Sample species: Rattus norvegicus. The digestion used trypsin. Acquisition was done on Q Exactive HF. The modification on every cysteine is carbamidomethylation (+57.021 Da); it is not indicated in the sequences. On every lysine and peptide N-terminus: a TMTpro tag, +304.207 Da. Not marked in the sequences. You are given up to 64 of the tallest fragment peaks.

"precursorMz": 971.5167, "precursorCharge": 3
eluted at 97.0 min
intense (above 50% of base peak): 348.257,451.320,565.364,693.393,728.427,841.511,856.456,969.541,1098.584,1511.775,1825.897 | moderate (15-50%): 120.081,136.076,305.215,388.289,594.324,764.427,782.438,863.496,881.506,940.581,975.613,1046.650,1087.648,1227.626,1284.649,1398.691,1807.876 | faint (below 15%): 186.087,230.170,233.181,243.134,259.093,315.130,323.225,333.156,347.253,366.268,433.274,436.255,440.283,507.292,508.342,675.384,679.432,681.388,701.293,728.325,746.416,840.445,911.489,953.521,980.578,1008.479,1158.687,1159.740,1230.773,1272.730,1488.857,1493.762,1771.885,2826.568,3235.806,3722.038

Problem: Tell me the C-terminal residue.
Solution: Lysine, i.e. K.

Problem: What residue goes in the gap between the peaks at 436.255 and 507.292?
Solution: Between the peaks lies a gap of 71.037, matching alanine (A), for which the residue mass is 71.037.

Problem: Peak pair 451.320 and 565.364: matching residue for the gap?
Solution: Taking the difference yields 114.044, in agreement with asparagine (N), residue mass 114.043.

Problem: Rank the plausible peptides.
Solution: MASVYLEEGNLENAFVLYNK 0.99

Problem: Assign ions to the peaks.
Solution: Imm-F = 120.08, Imm-Y = 136.08, internal NA = 186.09, internal LE = 243.13, internal EE = 259.09, cleaved tag = 305.22, internal ENA = 315.13, internal NAF = 333.16, b1 = 436.26, y1 = 451.32, b2 = 507.29, y2 = 565.36, b3 = 594.32, b4-H2O = 675.38, b4 = 693.39, y3 = 728.43, y4 = 841.51, b5 = 856.46, y5 = 940.58, b6 = 969.54, y6 = 1087.65, b7 = 1098.58, y7 = 1158.69, b8 = 1227.63, y8 = 1272.73, b9 = 1284.65, b10 = 1398.69, b11-H2O = 1493.76, b11 = 1511.78, b14-H2O = 1807.88, b14 = 1825.90

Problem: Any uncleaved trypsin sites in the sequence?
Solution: It has none.

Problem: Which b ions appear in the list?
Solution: b1, b2, b3, b4, b5, b6, b7, b8, b9, b10, b11 and b14.

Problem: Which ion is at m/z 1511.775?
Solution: The m/z 1511.775 peak is b11, meaning the first 11 residues (MASVYLEEGNL), charge 1+.